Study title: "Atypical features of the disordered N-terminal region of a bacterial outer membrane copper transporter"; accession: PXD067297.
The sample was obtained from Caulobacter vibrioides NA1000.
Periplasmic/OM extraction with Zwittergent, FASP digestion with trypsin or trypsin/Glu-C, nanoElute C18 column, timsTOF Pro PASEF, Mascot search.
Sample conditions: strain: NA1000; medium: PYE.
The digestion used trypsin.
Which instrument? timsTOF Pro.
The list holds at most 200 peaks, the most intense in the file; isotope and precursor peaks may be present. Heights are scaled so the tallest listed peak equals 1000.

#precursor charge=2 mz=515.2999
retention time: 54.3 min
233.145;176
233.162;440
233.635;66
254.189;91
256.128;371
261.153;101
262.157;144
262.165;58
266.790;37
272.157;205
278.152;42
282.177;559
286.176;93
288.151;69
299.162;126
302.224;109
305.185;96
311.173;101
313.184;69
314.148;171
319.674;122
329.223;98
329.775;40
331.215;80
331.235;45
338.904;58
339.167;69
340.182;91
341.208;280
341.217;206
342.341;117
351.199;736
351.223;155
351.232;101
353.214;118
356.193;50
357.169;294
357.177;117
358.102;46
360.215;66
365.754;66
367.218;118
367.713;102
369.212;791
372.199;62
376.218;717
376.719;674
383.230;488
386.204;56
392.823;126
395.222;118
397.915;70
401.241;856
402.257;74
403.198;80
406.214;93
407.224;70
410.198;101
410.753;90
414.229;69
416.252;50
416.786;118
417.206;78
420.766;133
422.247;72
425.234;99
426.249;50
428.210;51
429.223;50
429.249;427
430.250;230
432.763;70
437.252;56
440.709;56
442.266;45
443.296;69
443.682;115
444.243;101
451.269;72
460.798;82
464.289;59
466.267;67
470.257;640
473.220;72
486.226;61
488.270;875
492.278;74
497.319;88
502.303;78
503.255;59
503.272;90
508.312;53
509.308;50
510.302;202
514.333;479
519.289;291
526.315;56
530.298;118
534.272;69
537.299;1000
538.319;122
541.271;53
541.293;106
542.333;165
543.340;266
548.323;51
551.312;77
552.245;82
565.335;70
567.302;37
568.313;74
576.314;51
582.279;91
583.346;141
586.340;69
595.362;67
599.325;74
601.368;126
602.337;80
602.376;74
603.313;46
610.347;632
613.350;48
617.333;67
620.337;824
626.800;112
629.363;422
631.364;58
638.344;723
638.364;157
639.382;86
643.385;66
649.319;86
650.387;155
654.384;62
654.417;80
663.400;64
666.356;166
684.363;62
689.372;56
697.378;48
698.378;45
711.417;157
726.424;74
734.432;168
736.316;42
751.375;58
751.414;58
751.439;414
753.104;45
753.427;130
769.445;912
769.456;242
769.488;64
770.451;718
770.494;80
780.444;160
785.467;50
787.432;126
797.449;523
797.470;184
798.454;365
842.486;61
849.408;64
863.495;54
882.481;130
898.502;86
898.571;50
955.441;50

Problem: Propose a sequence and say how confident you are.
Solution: FLPALSPATL
Confidence in the match: confident

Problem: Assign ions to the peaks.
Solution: [(233.162, "a2"), (256.128, "int. SPA"), (286.176, "y3-H2O"), (357.177, "int. SPAT"), (369.212, "int. PALS"), (383.230, "y4-H2O"), (401.241, "y4"), (429.249, "b4"), (430.250, "b4 iso1"), (466.267, "int. PALSP"), (470.257, "y5-H2O"), (488.270, "y5"), (537.299, "int. PALSPA"), (542.333, "b5"), (583.346, "y6-H2O"), (601.368, "a6"), (602.376, "a6 iso1"), (629.363, "b6"), (654.384, "y7-H2O"), (726.424, "b7"), (751.439, "y8-H2O"), (769.445, "y8"), (769.456, "a8"), (770.451, "y8 iso1"), (797.449, "b8"), (798.454, "b8 iso1"), (898.502, "b9")]

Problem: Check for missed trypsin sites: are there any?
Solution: None present.